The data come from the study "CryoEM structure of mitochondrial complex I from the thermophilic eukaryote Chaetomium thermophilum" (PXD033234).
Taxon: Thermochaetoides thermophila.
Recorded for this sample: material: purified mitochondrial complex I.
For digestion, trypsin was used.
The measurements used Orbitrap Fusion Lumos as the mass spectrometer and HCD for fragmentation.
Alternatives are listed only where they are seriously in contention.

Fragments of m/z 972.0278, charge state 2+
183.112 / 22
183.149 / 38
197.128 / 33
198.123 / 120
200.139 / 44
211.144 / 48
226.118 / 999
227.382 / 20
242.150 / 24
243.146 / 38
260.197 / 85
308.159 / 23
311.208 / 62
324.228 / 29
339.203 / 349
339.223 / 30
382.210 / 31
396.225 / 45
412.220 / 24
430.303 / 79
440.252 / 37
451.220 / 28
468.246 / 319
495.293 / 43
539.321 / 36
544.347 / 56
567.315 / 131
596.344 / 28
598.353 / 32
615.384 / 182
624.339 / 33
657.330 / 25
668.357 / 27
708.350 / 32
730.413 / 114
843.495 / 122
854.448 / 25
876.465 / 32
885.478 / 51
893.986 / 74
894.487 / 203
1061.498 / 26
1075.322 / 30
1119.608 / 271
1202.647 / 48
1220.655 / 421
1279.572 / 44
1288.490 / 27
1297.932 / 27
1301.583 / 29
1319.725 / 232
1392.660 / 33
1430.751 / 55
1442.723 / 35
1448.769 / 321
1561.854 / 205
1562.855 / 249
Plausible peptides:
1. GVPQIEVTFELDANGILK	99%
Modifications: none | Chemical formula: C88H143N21O28 | Calculated monoisotopic mass: 1942.0411 Da | Error: -0.0 ppm | Matched intensity: 81% | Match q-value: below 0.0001 | Protein: Endoplasmic reticulum chaperone BiP (CTHT_0044200, G0S916) | Residues: 503-520
Assigned peaks: y(2) at 260.20, y(4) at 430.30, y(5) at 544.35, y(6) at 615.38, y(7) at 730.41, y(8) at 843.50, y(10) at 1119.61, y(11) at 1220.66, y(12) at 1319.73, y(13) at 1448.77, y(14) at 1561.85, y(16) 2+ at 893.99, b(4) at 382.21, b(5) at 495.29, b(6) at 624.34, y(6)-NH3 at 598.35, y(11)-H2O at 1202.65, y(13)-H2O at 1430.75, y(16)-NH3 2+ at 885.48, a(6) at 596.34, int. VP at 197.13, int. PQ-CO at 198.12, int. PQ at 226.12, int. QI at 242.15, int. PQI at 339.20, int. PQIE at 468.25, int. PQIEV at 567.32, y(14) iso1 at 1562.86